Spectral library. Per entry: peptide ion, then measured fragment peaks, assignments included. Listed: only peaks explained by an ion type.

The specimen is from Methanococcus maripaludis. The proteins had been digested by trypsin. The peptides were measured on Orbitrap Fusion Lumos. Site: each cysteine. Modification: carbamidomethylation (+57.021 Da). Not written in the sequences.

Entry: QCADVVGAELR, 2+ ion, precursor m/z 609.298
101.070 (3) = a1
129.065 (11) = GA internal
175.118 (13) = y1
258.107 (3) = GAE internal
261.100 (4) = a2
271.085 (9) = b2-H2O
271.175 (4) = y2-NH3
272.069 (32) = b2-NH3
288.202 (27) = y2
289.095 (12) = b2
342.122 (4) = b3-H2O
343.106 (19) = b3-NH3
347.101 (5) = CAD internal
360.132 (4) = b3
417.244 (6) = y3
457.149 (15) = b4-H2O
458.133 (50) = b4-NH3
488.281 (7) = y4
545.302 (78) = y5
556.216 (6) = b5-H2O
557.201 (12) = b5-NH3
600.294 (100) = parent-H2O 2+
644.370 (76) = y6
655.285 (3) = b6-H2O
743.438 (37) = y7
858.464 (38) = y8
912.385 (5) = b9-H2O
929.500 (52) = y9
1089.529 (11) = y10
Conf.: 99%

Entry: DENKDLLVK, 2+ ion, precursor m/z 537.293
84.044 (12) = Imm-E-H2O
84.080 (32) = Imm-K-NH3
86.096 (28) = Imm-L/I
129.102 (60) = y1-H2O
130.086 (51) = y1-NH3
147.112 (100) = y1
217.082 (44) = a2
245.077 (27) = b2
246.181 (46) = y2
342.202 (14) = DLL internal
415.262 (25) = y7 2+
470.778 (19) = y8-H2O 2+
471.271 (10) = y8-NH3 2+
472.351 (18) = y4
479.784 (16) = y8 2+
528.784 (24) = parent-NH3 2+
587.374 (27) = y5
602.244 (28) = b5
715.328 (41) = b6
715.474 (20) = y6
828.413 (36) = b7
829.517 (24) = y7
Conf.: 99%

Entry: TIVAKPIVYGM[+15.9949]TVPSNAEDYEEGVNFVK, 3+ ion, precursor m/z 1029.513
129.101 (12) = y1-H2O
187.143 (88) = a2
200.138 (11) = AK internal
215.138 (42) = b2
299.134 (11) = PSN internal
310.212 (11) = PIV internal
314.207 (22) = b3
370.170 (9) = PSNA internal
385.243 (12) = b4
393.249 (7) = y3
499.214 (10) = PSNAE internal
507.291 (16) = y4
614.239 (10) = PSNAED internal
636.853 (11) = b12-H2O 2+
663.381 (18) = y6
723.474 (7) = b7
792.424 (15) = y7
822.542 (21) = b8
849.384 (30) = y15 2+
921.464 (11) = y8
985.605 (18) = b9
1042.627 (13) = b10
1084.525 (16) = y9
1199.552 (17) = y10
1272.697 (10) = b12-H2O
1290.702 (7) = b12
1328.597 (15) = y11
1389.772 (17) = b13
1399.626 (9) = y12
1680.734 (11) = y15-NH3
1697.756 (100) = y15
Conf.: 99%

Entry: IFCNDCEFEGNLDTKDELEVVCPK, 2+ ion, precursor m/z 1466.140
129.102 (10) = y1-H2O
133.042 (12) = Imm-C(cam)
147.112 (17) = y1
226.154 (13) = y2-H2O
233.163 (11) = a2
244.165 (80) = y2
275.079 (8) = CN internal
290.080 (9) = CE internal
386.184 (9) = y3-H2O
390.108 (24) = CND internal
404.195 (100) = y3
421.190 (9) = b3
437.146 (8) = CEF internal
503.263 (30) = y4
537.171 (10) = FCND internal
602.332 (31) = y5
650.266 (11) = b5
731.374 (18) = y6
844.459 (8) = y7
939.336 (9) = b7
973.488 (15) = y8
1088.524 (19) = y9
1141.520 (15) = y19 2+
1199.012 (9) = y20 2+
1317.666 (44) = y11
1336.057 (9) = y22 2+
1432.688 (21) = y12
1457.624 (25) = parent-NH3 2+
1545.786 (12) = y13
1716.843 (28) = y15
1845.868 (19) = y16
1992.980 (8) = y17
Conf.: 99%

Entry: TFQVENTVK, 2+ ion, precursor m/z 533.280
84.044 (7) = Imm-E-H2O
84.080 (2) = Imm-K-NH3
101.070 (12) = Imm-Q
120.080 (22) = Imm-F
129.102 (4) = y1-H2O
130.086 (3) = y1-NH3
147.112 (7) = y1
200.139 (3) = QV-CO internal
216.098 (2) = NT internal
221.128 (100) = a2
228.134 (2) = QV internal
229.118 (2) = VE internal
246.181 (4) = y2
249.123 (14) = b2
276.134 (5) = FQ internal
347.228 (4) = y3
377.181 (5) = b3
400.219 (10) = y7-H2O 2+
461.271 (8) = y4
590.313 (15) = y5
689.381 (25) = y6
799.428 (7) = y7-H2O
800.416 (19) = y7-NH3
817.438 (32) = y7
Conf.: 99%